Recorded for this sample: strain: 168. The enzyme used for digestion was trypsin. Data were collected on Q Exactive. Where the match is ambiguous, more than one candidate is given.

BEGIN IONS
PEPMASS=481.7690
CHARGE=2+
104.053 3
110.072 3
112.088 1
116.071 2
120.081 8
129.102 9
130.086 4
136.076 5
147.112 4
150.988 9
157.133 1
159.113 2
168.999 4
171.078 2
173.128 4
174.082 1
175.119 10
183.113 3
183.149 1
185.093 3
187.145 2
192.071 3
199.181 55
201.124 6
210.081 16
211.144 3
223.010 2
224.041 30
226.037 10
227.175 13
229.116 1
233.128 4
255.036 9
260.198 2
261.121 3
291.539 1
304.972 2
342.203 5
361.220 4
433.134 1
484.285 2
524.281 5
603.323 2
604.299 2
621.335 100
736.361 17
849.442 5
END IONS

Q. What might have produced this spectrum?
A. ILDPYSVR
Confidence in the match: firm

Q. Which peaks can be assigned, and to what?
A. y5 at 621.335, a2 at 199.181, y6 at 736.361, b2 at 227.175, y1 at 175.119, y4 at 524.281, b3 at 342.203, y7 at 849.442, imm(Y) at 136.076, y3 at 361.220, int(PY-28) at 233.128, int(PY) at 261.121, y5-17 at 604.299, y5-18 at 603.323, imm(R-17) at 112.088